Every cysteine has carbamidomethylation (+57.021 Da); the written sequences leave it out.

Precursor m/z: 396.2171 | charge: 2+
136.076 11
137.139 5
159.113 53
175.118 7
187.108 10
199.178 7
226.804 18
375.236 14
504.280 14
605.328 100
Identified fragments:
y1 +R	175.118
y3 +LS	375.236
y4 +E	504.280
y5 +T	605.328
b2 +SV	187.108
a2	159.113
Likeliest peptide: SVTELSR [firm, 98%]
Calculated monoisotopic mass: 790.4185 Da
Mass error: +1.5 ppm
Explained intensity: 83%
Precursor neutral mass: 790.420 Da

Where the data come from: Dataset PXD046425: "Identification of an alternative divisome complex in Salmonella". The biological source of the sample is Salmonella enterica subsp. enterica serovar Typhimurium str. SL1344. Sample conditions: strain: SL1344; material: membrane protein pull-down; genotype: deletion of PBP3SAL; medium: LB pH 4.6; time: mid-exponential phase; extract: NP-40 solubilised membrane proteins. Proteins were digested with trypsin. Acquired on Orbitrap Exploris 240.